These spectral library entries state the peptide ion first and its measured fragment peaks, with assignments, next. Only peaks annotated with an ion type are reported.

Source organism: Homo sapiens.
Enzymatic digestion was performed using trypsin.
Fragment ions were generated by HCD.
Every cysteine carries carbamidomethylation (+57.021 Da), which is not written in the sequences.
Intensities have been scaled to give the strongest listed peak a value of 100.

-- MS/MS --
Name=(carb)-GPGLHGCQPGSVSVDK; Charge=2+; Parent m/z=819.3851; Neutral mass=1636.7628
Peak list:
• 129.102 ... 30 "y1-H2O"
• 130.086 ... 17 "y1-NH3"
• 147.113 ... 56 "y1"
• 195.087 ... 16 "int(HG)"
• 198.087 ... 11 "b2"
• 226.118 ... 13 "int(QP)"
• 244.129 ... 15 "y2-H2O"
• 255.109 ... 55 "b3"
• 262.139 ... 100 "y2"
• 361.207 ... 25 "y3"
• 405.224 ... 9 "int(PGLH)"
• 448.239 ... 91 "y4"
• 462.245 ... 53 "int(PGLHG)"
• 483.177 ... 23 "int(HGCQ)"
• 505.252 ... 14 "b5"
• 547.310 ... 16 "y5"
• 634.342 ... 10 "y6"
• 635.794 ... 44 "y12²⁺"
• 691.364 ... 13 "y7"
• 722.304 ... 9 "b7"
• 760.367 ... 13 "y15-H2O²⁺"
• 769.373 ... 29 "y15²⁺"
• 788.415 ... 73 "y8"
• 810.881 ... 15 "p-NH3²⁺"
• 850.360 ... 25 "b8"
• 1133.522 ... 53 "y11"
• 1270.584 ... 30 "y12"
Confidence: confident